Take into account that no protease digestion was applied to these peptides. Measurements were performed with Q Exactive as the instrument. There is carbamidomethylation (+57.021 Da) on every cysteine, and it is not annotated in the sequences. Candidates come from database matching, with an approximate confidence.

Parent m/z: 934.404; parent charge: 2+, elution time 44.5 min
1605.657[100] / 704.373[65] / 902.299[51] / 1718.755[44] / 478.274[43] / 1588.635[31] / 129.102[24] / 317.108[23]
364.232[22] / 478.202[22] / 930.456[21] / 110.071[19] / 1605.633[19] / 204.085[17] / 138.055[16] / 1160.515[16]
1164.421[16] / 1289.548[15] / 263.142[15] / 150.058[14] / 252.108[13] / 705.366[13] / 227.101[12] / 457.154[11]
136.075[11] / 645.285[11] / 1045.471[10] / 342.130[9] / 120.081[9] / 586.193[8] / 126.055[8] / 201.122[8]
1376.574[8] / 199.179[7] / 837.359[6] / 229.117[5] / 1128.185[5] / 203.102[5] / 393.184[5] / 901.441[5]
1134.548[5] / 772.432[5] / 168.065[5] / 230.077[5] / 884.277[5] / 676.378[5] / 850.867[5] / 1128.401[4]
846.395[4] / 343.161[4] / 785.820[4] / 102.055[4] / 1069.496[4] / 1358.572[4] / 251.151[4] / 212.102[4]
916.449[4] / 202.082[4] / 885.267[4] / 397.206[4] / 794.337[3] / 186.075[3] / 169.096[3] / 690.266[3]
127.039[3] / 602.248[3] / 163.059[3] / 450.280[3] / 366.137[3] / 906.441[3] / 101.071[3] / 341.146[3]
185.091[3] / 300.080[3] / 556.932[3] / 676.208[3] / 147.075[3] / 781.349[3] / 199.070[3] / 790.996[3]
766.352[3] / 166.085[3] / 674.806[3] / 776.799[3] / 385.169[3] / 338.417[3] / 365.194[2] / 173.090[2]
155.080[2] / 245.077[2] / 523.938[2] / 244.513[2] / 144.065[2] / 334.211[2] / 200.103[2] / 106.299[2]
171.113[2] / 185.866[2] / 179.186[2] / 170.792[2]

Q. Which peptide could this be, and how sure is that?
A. IIHNPEPEDDESNDLM
Chance of being right: 99%
Alternative assignments: n/a

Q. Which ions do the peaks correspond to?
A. 1605.657 b(14), 704.373 b(6), 1718.755 b(15), 478.274 b(4), 1588.635 b(14)-NH3, 317.108 SND internal, 364.232 b(3), 478.202 HNPE internal, 930.456 b(8), 110.071 imm(H), 1160.515 b(10), 1164.421 y(10), 1289.548 b(11), 263.142 y(2), 150.058 y(1), 252.108 HN internal, 227.101 PE internal, 457.154 PEDD internal, 645.285 b(11) 2+, 1045.471 b(9), 342.130 PED internal, 586.193 PEDDE internal, 201.122 DL-CO internal, 1376.574 b(12), 199.179 a(2), 229.117 DL internal, 230.077 ND internal, 676.378 a(6), 850.867 b(15)-H2O 2+, 343.161 NDL internal, 102.055 imm(E), 1358.572 b(12)-H2O, 251.151 IH internal, 212.102 NP internal, 202.082 SN internal, 794.337 b(14)-H2O 2+, 690.266 y(6)-H2O, 450.280 a(4), 341.146 NPE internal, 365.194 IHN internal, 245.077 ED internal